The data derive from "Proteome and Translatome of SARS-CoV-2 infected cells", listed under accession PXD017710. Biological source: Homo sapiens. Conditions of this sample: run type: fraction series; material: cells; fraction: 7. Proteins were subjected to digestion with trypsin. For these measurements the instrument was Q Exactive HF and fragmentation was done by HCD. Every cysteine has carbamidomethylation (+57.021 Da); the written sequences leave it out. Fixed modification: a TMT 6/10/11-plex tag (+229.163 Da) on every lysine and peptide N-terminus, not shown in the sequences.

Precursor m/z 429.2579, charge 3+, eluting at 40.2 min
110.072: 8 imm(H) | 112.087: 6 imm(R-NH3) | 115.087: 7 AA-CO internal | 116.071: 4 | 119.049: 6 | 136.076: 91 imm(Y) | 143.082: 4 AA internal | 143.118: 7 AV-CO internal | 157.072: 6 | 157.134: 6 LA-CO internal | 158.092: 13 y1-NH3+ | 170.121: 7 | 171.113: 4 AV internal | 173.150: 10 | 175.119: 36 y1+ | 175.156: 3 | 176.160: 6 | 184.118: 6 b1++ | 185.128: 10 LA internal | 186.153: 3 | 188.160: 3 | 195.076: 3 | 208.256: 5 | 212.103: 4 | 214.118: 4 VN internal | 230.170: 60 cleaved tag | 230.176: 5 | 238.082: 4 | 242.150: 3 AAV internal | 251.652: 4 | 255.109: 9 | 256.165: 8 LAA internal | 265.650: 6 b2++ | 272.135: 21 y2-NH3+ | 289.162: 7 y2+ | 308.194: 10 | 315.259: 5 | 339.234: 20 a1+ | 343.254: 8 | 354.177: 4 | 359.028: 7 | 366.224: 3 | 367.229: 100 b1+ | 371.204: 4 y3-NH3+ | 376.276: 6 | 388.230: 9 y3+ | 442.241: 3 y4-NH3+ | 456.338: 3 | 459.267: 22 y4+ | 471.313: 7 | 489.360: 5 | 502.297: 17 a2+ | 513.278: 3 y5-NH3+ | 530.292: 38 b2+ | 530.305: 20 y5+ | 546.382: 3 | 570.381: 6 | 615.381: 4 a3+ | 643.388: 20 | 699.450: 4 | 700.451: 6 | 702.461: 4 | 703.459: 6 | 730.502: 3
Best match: HYLLAAVNR (confidence 99%)
Monoisotopic mass: 1284.7505 Da; Mass error: +1.0 ppm; Explained intensity: 74%; Bond coverage: 7 of 8; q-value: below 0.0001; From protein: Tetratricopeptide repeat protein 9C (TTC9C, Q8N5M4); Location: 129-137; Species: Homo sapiens